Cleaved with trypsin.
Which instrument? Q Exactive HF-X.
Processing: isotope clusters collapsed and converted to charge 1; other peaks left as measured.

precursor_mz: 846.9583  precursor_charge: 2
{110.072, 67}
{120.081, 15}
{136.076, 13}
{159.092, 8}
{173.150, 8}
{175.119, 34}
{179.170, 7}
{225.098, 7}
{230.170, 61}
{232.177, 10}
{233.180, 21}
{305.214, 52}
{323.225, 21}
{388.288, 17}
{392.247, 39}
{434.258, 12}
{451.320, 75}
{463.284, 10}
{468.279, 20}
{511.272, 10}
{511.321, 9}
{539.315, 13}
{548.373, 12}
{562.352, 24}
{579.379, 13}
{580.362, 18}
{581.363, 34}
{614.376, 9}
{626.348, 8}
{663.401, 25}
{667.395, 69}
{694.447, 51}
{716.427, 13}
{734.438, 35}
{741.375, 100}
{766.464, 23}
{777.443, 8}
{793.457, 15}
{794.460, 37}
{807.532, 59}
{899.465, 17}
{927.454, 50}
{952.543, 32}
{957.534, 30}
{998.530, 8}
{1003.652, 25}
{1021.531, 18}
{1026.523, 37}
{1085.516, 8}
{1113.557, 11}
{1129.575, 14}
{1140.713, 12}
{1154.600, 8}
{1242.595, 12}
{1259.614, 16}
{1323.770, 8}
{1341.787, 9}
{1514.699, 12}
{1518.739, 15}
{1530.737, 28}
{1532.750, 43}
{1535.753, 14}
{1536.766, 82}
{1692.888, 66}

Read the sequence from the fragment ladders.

Neutral precursor mass: 1691.902 Da, from m/z 846.9583 at charge 2+.

y ladder, starting at 19.018 for water plus a proton, read from the C-terminus:
y1 451.320: +432.302 = K(+304.21)
y2 580.362: +129.042 = E
y3 667.395: +87.033 = S
y4 766.464: +99.069 = V
y5 952.543: +186.079 = W
y7 1154.600: +202.057 = a gap, perhaps D + S
The gap from the last y ion to the whole peptide (MH+) is 538.31, which corresponds to a gap, perhaps A + Y, or F + S, or H + P, after taking off the terminal +304.21

The b ions, taken from the N-terminus, build up from a proton (1.007):
b1 392.247: +391.240 = S with the terminal +304.21
b2 539.315: +147.068 = F
b3 626.348: +87.033 = S
b4 741.375: +115.027 = D
b5 927.454: +186.079 = W
b6 1026.523: +99.069 = V
b7 1113.557: +87.034 = S
b8 1242.595: +129.038 = E
Interval from the last b ion to the full peptide (MH+ less H2O): 432.30 = K(+304.21)

Spectrum assigned to [TMTpro]-SFSDWVSEK[TMTpro] (calc. 1691.902 Da).

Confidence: 0.99
Interpreted peaks: b4 = 741.375 | y1 = 451.320 | y3 = 667.395 | whole tag = 305.214 | b5 = 927.454 | b1 = 392.247 | b6 = 1026.523 | y5 = 952.543 | y2-H2O = 562.352 | y4 = 766.464 | y2 = 580.362 | a5 = 899.465 | imm. F = 120.081 | b2 = 539.315 | b8 = 1242.595 | b7 = 1113.557 | a2 = 511.321 | a6 = 998.530 | b3 = 626.348 | y7 = 1154.600 | imm. W = 159.092